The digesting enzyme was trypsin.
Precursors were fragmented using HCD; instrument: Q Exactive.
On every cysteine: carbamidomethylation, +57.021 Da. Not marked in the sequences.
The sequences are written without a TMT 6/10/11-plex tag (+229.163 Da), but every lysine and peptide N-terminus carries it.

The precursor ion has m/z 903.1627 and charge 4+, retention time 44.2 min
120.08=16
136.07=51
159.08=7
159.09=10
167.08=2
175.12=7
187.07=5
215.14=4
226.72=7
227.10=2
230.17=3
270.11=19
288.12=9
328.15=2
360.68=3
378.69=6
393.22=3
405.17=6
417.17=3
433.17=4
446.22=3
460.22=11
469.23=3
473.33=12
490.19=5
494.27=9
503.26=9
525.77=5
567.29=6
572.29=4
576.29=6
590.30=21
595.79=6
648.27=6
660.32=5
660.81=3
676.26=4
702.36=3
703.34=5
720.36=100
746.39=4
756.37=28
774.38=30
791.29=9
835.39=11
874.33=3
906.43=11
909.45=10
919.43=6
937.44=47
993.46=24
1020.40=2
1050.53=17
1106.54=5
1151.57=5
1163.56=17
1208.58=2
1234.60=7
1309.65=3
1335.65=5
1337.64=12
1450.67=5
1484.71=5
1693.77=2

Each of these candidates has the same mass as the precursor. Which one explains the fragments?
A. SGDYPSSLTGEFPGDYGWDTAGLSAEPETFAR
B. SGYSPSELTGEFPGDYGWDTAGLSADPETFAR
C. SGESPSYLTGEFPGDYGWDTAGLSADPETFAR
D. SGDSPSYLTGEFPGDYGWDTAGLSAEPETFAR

Answer: C
Matched b and y ions per candidate: 7 for A, 20 for B, 22 for C and 8 for D.

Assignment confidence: firm, 99%
Explained peaks: 175.12 [y1] | 393.22 [y3] | 494.27 [y4] | 720.36 [y6] | 360.68 [y6++] | 835.39 [y7] | 906.43 [y8] | 993.46 [y9] | 1106.54 [y10] | 1163.56 [y11] | 1234.60 [y12] | 1335.65 [y13] | 1450.67 [y14] | 1693.77 [y16] | 503.26 [b3] | 590.30 [b4] | 774.38 [b6] | 937.44 [b7] | 1050.53 [b8] | 1151.57 [b9] | 1337.64 [b11] | 1484.71 [b12] | 703.34 [y6-NH3] | 572.29 [b4-H2O] | 756.37 [b6-H2O] | 919.43 [b7-H2O] | 746.39 [a6] | 909.45 [a7] | 1309.65 [a11] | 159.08 [internal TG] | 187.07 [internal GE] | 215.14 [internal LT] | 227.10 [internal PE] | 270.11 [internal PGD] | 288.12 [internal TGE] | 328.15 [internal PET] | 417.17 [internal FPGD] | 433.17 [internal PGDY] | 490.19 [internal PGDYG] | 120.08 [immonium F] | 136.07 [immonium Y] | 159.09 [immonium W] | 230.17 [whole tag]